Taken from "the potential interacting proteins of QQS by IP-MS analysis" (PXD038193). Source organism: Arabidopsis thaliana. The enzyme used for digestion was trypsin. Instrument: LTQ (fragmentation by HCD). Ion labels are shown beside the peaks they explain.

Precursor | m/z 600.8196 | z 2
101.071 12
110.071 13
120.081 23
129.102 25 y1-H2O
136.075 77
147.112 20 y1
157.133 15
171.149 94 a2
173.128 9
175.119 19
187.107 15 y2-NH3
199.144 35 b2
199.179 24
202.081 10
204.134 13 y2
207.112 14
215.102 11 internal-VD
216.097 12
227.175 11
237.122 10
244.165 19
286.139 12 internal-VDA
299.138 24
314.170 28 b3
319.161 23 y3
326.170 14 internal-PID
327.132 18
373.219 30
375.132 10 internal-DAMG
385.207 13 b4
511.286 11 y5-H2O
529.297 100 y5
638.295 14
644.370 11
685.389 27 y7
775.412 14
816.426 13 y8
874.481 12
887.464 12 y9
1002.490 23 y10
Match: VVDAMGVPIDGK (99%)
Modifications: none
Intensity explained: 56%
Bonds covered: 8 of 11
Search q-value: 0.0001